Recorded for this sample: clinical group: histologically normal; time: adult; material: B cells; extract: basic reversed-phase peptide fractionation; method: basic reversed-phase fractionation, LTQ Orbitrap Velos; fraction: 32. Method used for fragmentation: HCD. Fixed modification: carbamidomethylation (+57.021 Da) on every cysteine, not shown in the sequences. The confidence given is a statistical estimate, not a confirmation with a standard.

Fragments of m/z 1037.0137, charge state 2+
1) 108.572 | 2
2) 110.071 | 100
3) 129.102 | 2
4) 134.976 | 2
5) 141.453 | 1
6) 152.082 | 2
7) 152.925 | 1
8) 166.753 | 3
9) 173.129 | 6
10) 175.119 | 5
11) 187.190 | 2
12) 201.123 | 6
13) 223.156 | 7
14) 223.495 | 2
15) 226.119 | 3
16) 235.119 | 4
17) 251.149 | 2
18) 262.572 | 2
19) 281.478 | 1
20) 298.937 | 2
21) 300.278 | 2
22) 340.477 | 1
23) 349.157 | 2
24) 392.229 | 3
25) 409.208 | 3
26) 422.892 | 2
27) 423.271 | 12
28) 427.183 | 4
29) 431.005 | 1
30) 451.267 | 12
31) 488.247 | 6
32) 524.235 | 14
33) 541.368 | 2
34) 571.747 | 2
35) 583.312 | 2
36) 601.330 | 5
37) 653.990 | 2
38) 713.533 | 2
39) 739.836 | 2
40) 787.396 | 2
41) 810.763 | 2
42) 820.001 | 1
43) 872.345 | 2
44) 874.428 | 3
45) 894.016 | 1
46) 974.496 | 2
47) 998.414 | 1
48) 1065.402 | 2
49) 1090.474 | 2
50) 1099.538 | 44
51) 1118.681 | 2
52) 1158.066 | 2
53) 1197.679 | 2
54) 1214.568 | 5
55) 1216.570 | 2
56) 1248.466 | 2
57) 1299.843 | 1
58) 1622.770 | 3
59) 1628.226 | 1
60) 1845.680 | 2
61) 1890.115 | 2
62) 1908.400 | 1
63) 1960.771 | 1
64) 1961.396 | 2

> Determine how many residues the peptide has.
Peptide length = 19 residues.

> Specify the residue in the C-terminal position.
Arginine (R)

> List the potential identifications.
SILHPPVDDPQSGELPSER
Confidence: 99%

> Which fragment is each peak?
y1 +R 175.119, y4 +PSE 488.247, y5 +L 601.330, y7 +GE 787.396, y8 +S 874.428, y10 +PQ 1099.538, y11 +D 1214.568, y15 1622.770, b2 +SI 201.123, b4 +LH 451.267, b9 974.496, a2 173.129, a4 423.271, int LH-CO 223.156, int PQ 226.119, int HP 235.119, int LH 251.149, int PPVD 409.208, int PVDD 427.183, int PPVDD 524.235, H immonium 110.071